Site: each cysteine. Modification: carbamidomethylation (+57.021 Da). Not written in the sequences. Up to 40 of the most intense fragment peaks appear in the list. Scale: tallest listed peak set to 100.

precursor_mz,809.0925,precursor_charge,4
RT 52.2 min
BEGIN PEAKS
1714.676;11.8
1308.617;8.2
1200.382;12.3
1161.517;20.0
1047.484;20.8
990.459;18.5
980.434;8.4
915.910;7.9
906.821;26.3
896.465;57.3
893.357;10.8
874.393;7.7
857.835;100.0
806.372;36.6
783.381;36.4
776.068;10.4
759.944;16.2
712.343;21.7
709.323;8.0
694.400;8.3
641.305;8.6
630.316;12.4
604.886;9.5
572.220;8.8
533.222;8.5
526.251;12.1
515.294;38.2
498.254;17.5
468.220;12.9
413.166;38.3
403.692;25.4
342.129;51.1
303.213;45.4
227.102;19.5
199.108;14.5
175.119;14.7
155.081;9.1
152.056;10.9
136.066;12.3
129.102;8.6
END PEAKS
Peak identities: 857.84 is y15-98(2+) | 896.47 is b9 | 342.13 is internal-PED | 303.21 is y2 | 413.17 is internal-PEDA | 515.29 is y4 | 783.38 is b8 | 906.82 is y15(2+) | 712.34 is b7 | 227.10 is internal-PE | 175.12 is y1 | 199.11 is internal-PE-28 | 630.32 is y5 | 526.25 is internal-PEDAI | 1714.68 is y15-98 | 604.89 is y15(3+) | 155.08 is internal-PG | 641.31 is internal-PGVQMQ | 1308.62 is b13 | 874.39 is y7
Shortlist:
1. APGVQMQAIPEDAIPEES[Phospho]GDEDEDDPDKR - high
Formula: C129H202N35O58PS | Calculated monoisotopic mass: 3232.3391 Da | Precursor error: +0.5 ppm | Share of listed intensity explained: 66% | Backbone bonds with an ion: 10 of 28 | From protein: Histone deacetylase 1 (HDAC1, Q13547) | Order not shown by the fragments: A1-Q7, P10-A13, P15-D22, E23-D24, P26-D27

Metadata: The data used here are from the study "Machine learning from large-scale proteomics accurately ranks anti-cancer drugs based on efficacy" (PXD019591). Sample origin: Homo sapiens. Sample details: material: cancer cell line. Digestion protease: trypsin. Spectra from Q Exactive Plus.